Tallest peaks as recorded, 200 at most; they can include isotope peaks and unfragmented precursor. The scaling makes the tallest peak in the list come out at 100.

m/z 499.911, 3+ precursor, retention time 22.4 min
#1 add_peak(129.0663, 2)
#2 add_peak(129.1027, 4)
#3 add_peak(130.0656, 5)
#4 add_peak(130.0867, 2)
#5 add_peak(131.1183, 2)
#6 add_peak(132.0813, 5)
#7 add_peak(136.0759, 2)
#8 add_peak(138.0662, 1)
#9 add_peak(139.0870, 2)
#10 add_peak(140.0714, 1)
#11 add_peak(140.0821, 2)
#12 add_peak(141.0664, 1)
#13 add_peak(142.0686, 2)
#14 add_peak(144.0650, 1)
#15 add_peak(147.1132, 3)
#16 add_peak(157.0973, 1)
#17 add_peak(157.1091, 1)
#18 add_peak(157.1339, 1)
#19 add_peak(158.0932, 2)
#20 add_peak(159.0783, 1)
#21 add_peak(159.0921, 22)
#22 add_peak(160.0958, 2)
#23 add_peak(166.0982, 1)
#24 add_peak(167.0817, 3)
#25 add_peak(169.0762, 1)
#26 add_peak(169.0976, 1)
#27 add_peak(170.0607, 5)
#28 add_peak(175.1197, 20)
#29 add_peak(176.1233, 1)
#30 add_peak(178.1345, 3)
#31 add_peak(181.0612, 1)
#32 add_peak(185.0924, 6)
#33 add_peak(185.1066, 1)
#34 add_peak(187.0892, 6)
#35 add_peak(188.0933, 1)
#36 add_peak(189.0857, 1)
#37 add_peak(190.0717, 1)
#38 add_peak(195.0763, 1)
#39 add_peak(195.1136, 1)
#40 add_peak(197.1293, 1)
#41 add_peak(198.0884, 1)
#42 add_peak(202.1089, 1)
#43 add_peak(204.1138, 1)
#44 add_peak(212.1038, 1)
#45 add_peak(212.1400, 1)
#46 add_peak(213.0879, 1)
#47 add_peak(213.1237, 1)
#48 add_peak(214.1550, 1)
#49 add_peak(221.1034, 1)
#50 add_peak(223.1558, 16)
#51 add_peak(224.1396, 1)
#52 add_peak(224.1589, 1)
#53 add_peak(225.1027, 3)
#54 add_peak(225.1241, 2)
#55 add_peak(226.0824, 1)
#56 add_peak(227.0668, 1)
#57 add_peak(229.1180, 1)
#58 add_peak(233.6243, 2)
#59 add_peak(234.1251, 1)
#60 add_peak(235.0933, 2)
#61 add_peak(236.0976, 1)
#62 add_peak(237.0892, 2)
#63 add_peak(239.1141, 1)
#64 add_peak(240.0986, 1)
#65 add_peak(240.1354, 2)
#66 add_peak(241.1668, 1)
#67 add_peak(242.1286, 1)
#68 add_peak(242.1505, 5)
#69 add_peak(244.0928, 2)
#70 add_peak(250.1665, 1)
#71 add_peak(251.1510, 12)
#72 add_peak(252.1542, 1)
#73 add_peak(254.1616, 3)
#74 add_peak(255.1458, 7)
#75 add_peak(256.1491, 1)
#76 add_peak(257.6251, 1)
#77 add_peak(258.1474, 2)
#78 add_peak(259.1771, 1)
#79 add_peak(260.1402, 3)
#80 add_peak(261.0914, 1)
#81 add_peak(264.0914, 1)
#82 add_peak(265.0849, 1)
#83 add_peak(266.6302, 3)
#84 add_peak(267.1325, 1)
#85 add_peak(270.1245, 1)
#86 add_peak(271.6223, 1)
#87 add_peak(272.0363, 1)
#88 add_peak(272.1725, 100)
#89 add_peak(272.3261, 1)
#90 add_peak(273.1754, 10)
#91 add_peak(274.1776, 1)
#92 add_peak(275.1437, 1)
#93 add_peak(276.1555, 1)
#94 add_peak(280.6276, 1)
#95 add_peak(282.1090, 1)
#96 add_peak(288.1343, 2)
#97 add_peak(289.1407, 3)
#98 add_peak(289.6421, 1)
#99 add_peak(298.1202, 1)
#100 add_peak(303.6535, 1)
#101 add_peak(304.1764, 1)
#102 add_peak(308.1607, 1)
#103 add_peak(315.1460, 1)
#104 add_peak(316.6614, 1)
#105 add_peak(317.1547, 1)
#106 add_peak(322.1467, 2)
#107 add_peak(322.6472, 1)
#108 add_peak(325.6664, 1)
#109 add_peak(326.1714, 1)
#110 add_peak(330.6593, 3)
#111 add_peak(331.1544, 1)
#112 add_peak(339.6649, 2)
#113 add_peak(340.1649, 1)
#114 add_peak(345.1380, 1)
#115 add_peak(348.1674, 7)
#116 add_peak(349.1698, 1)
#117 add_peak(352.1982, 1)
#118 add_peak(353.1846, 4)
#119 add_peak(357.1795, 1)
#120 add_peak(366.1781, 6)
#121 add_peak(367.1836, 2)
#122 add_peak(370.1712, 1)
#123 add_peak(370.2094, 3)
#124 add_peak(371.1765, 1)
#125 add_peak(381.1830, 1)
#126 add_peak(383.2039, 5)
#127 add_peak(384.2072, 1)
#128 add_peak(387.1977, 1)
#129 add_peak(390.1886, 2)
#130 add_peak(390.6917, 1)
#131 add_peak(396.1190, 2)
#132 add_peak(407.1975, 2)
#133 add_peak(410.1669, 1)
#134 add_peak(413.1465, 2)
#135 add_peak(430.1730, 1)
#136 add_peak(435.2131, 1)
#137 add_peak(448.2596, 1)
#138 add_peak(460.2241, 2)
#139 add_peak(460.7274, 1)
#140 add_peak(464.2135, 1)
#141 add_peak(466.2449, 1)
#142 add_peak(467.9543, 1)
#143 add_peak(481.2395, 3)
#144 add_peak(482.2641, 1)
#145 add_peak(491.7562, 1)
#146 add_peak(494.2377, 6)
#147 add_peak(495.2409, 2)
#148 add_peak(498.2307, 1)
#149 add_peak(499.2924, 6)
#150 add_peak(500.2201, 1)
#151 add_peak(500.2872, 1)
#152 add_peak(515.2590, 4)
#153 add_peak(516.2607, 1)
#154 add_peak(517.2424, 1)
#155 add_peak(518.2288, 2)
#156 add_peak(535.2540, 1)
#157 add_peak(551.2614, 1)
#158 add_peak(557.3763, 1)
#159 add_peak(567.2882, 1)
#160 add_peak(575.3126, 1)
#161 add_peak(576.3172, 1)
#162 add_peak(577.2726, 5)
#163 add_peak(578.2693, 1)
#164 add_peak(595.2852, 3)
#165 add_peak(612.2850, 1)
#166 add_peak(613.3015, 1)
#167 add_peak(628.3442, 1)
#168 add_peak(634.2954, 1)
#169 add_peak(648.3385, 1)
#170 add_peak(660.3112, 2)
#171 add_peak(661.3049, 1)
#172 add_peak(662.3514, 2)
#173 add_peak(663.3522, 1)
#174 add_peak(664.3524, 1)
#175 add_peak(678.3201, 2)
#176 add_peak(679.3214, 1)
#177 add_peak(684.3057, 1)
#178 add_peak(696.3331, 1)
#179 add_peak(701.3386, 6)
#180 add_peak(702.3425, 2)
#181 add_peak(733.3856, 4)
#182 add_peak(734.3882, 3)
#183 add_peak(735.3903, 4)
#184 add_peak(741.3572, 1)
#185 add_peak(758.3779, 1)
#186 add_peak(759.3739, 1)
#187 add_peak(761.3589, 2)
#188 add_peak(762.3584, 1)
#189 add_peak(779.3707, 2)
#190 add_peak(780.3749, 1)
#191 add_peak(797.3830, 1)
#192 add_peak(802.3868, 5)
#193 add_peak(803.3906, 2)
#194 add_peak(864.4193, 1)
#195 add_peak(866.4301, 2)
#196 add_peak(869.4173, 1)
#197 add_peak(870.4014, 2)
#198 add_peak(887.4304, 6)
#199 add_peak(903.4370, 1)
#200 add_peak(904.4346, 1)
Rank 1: HIDQTTTWQDPR
Conf.: 0.99
Modified residues: none
Molecular formula: C64H96N20O22
Monoisotopic mass: 1496.7008 Da
Source protein: Transcriptional coactivator YAP1 (YAP1, P46937)
Location: 192-203
Matched peaks: 157.11: y1-H2O, 158.09: y1-NH3, 159.09: imm W, 160.10: imm W iso1, 175.12: y1, 176.12: y1 iso1, 185.09: internal-DP-CO, 213.09: internal-DP, 223.16: a2, 224.16: a2 iso1, 229.12: internal-ID, 244.09: internal-DQ, 251.15: b2, 252.15: b2 iso1, 254.16: y2-H2O, 255.15: y2-NH3, 256.15: y2-NH3 iso1, 260.14: internal-TW-CO, 270.12: internal-TW-H2O, 272.17: y2, 273.18: y2 iso1, 274.18: y2 iso2, 288.13: internal-TW, 289.14: b5-H2O++, 289.64: b5-H2O++ iso1, 315.15: internal-WQ, 339.66: b6-H2O++, 340.16: b6-H2O++ iso1, 348.17: b3-H2O, 349.17: b3-H2O iso1, 357.18: internal-IDQ, 366.18: b3, 367.18: b3 iso1, 370.17: y3-NH3, 387.20: y3, 390.19: b7-H2O++, 390.69: b7-H2O++ iso1, 430.17: internal-WQD, 466.24: a4, 494.24: b4, 495.24: b4 iso1, 498.23: y4-NH3, 515.26: y4, 516.26: y4 iso1, 517.24: internal-TTWQ, 567.29: a5, 577.27: b5-H2O, 595.29: b5, 678.32: b6-H2O, 679.32: b6-H2O iso1, 684.31: y5-NH3, 696.33: b6, 701.34: y5, 702.34: y5 iso1, 779.37: b7-H2O, 780.37: b7-H2O iso1, 797.38: b7, 802.39: y6, 803.39: y6 iso1, 903.44: y7, 904.43: y7 iso1

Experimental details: The material is from Homo sapiens. Sample details: strain: HEK293T; material: cells; genotype: Flag-YAP with HA-TAK1 overexpression; extract: anti-Flag immunoprecipitate (YAP). Digestion was done with trypsin. The mass spectrometer used was LTQ Orbitrap Elite, with HCD as the fragmentation method.